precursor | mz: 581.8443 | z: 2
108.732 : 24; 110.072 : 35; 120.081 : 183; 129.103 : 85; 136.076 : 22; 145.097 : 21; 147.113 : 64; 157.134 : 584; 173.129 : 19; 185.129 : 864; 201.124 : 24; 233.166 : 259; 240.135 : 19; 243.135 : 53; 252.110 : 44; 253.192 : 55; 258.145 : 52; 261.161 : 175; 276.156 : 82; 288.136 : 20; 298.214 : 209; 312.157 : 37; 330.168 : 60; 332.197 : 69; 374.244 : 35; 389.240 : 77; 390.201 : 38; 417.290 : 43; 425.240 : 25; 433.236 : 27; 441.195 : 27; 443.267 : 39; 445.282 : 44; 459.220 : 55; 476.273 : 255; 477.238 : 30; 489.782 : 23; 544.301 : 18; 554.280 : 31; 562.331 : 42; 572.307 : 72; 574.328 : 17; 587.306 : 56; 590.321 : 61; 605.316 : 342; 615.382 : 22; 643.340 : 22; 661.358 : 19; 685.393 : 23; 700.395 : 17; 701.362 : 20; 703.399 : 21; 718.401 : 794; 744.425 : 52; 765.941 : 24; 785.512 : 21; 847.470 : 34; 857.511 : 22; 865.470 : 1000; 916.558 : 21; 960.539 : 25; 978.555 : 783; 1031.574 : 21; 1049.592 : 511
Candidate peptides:
- IALFLESLEK: 99%
Molecular formula: C55H91N11O16 | Monoisotopic mass: 1161.6645 Da | Precursor mass error: +8.2 ppm | Observed mass: 1161.674 Da
Peak identities: 120.081 = immonium F, 129.103 = y1-H2O, 147.113 = y1, 157.134 = a2, 173.129 = internal-SL-CO, 185.129 = b2, 201.124 = internal-SL, 233.166 = internal-LF-CO, 243.135 = internal-LE, 258.145 = y2-H2O, 261.161 = internal-LF, 276.156 = y2, 298.214 = b3, 312.157 = internal-LES-H2O, 330.168 = internal-LES, 332.197 = internal-ALF, 374.244 = internal-LFL, 389.240 = y3, 390.201 = internal-FLE, 417.290 = a4, 433.236 = y7^2+, 445.282 = b4, 476.273 = y4, 477.238 = internal-FLES, 489.782 = y8^2+, 587.306 = y5-H2O, 605.316 = y5, 700.395 = y6-H2O, 718.401 = y6, 865.470 = y7, 960.539 = y8-H2O, 978.555 = y8, 1031.574 = y9-H2O, 1049.592 = y9

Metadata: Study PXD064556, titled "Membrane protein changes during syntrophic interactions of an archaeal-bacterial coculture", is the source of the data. Organisms in this study: Nitratidesulfovibrio vulgaris str. Hildenborough and Methanococcus maripaludis S2. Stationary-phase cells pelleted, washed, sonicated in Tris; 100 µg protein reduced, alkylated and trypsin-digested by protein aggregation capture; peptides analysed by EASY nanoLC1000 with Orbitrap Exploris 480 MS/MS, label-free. Sample details: material: whole cells; medium: CCMA medium, anaerobic, 37 °C; time: stationary phase. Proteolysis: trypsin. Data were collected with HCD fragmentation on Orbitrap Exploris 480.